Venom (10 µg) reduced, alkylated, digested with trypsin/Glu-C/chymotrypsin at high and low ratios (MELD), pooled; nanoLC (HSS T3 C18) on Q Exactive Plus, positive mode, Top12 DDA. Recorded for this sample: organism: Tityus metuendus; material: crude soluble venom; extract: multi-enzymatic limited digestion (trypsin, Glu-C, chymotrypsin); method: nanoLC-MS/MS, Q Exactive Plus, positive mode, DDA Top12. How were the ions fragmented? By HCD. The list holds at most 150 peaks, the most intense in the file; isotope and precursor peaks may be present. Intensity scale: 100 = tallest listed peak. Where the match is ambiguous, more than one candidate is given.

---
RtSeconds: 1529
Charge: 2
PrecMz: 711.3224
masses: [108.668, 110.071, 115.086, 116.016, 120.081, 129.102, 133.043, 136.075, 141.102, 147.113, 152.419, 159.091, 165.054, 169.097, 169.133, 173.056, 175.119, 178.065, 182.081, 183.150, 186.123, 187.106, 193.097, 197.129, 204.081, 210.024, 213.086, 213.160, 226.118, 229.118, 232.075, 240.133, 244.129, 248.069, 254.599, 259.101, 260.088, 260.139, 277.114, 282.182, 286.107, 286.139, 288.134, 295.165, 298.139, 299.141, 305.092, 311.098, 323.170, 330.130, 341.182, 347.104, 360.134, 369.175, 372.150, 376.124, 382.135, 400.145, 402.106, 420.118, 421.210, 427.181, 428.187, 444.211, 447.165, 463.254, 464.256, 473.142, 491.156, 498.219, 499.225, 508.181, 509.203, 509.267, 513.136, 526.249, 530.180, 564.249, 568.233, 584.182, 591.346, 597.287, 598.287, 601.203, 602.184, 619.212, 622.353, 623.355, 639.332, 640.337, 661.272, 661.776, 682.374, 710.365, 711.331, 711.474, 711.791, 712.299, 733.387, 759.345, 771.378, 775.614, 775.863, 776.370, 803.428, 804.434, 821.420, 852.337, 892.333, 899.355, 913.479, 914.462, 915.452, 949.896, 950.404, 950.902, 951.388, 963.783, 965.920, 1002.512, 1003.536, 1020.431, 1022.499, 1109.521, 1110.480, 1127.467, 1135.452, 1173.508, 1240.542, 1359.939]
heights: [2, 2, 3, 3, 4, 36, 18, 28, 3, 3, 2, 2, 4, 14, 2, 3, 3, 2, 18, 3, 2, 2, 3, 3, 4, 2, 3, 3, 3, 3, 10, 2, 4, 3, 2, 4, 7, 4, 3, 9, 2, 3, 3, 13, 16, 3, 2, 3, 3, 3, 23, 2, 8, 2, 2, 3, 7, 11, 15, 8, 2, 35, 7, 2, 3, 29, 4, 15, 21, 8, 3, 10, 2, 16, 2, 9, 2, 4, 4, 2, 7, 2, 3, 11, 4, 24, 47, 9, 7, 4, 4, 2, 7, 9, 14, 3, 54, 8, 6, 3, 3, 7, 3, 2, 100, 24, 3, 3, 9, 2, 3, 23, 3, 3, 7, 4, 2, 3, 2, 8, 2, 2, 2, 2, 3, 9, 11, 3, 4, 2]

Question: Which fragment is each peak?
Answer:
- imm. Y, 136.075
- int(PA-CO), 141.102
- int(PA), 169.097
- b2+, 173.056
- y1+, 182.081
- int(PD), 213.086
- int(QP), 226.118
- int(DK), 244.129
- int(GSC), 248.069
- int(DGS), 260.088
- int(PAL), 282.182
- y2+, 295.165
- int(PDK), 341.182
- b5-H2O+, 402.106
- b5+, 420.118
- y4+, 463.254
- y4+ M+1, 464.256
- b6-H2O+, 473.142
- b6+, 491.156
- int(PDKPA), 509.267
- b12++, 564.249
- y5+, 591.346
- b7-H2O+, 601.203
- b7-NH3+, 602.184
- b7+, 619.212
- int(PDKPAL), 622.353
- int(PDKPAL) M+1, 623.355
- y7+, 803.428
- y7+ M+1, 804.434
- y8-H2O+, 913.479
- y8-NH3+, 914.462
- y9+, 1002.512
- b12+, 1127.467
- b13+, 1240.542

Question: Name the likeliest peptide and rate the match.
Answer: GDGSCAQPDKPALY 99%

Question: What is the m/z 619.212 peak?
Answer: m/z 619.212 is b7+: the first 7 residues (GDGSCAQ), charge 1+.